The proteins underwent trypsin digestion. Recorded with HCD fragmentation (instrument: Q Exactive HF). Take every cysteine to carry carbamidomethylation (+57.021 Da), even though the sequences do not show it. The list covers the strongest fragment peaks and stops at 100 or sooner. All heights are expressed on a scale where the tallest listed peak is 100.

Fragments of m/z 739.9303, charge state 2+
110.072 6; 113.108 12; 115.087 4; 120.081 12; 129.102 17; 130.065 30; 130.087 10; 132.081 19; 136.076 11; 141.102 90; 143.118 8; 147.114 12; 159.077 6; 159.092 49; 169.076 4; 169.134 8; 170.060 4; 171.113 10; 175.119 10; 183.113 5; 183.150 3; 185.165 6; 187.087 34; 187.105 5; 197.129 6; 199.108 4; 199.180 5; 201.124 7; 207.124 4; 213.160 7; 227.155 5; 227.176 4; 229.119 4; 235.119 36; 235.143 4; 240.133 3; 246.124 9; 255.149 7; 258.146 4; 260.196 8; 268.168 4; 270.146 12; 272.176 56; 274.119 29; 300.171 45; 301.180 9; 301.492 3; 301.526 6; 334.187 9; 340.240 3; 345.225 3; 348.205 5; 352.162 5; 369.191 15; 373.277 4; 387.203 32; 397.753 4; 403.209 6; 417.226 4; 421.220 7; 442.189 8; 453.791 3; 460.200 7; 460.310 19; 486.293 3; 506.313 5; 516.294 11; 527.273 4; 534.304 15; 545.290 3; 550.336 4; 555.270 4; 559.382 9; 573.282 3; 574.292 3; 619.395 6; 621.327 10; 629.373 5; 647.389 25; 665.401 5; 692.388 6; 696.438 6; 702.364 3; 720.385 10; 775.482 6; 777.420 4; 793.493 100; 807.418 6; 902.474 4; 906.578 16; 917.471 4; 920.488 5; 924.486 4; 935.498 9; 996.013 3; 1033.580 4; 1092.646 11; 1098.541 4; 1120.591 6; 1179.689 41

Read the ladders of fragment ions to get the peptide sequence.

For the precursor at m/z 739.9303 in charge state 2+, the neutral mass is 1477.846 Da.

Here is the y series, read from the C-terminus and starting from water plus a proton (19.018):
y1 147.114: +128.096 = K
y2 260.196: +113.082 = L/I
y3 373.277: +113.081 = L/I
y4 460.310: +87.033 = S
y5 559.382: +99.072 = V
y6 696.438: +137.056 = H
y7 793.493: +97.055 = P
y8 906.578: +113.085 = L/I
y9 1092.646: +186.068 = W
y10 1179.689: +87.043 = S
Last y ion to whole peptide (MH+): 299.16 = tentatively L/I + W, order unknown

Here is the b series, read from the N-terminus and starting from a proton (1.007):
b2 300.171: +299.164 = tentatively L/I + W, order unknown
b3 387.203: +87.032 = S
b4 573.282: +186.079 = W
b? 920.488: +347.206 = an unassigned stretch

The steps fix <299.164>SWLPHVSLLK, where a mass stands for residues that they leave open. Any L could be I.

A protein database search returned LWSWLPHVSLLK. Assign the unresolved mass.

- LW: calculated 299.163, observed 299.164
The peptide's calculated mass is 1477.845 Da.

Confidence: almost certain
Peak labels: 147.114 [y1]; 260.196 [y2]; 373.277 [y3]; 460.310 [y4]; 559.382 [y5]; 696.438 [y6]; 793.493 [y7]; 906.578 [y8]; 453.791 [y8^2]; 1092.646 [y9]; 1179.689 [y10]; 300.171 [b2]; 387.203 [b3]; 573.282 [b4]; 920.488 [b7]; 129.102 [y1-H2O]; 130.087 [y1-NH3]; 775.482 [y7-H2O]; 369.191 [b3-H2O]; 555.270 [b4-H2O]; 902.474 [b7-H2O]; 272.176 [a2]; 545.290 [a4]; 183.113 [int SL-H2O]; 199.180 [int LL-CO]; 201.124 [int SL]; 207.124 [int PH-CO]; 227.176 [int LL]; 235.119 [int PH]; 246.124 [int WS-CO]; 274.119 [int WS]; 334.187 [int PHV]; 348.205 [int LPH]; 421.220 [int PHVS]; 442.189 [int WSW-H2O]; 460.200 [int WSW]; 534.304 [int PHVSL]; 647.389 [int PHVSLL]; 110.072 [immonium H]; 159.092 [immonium W]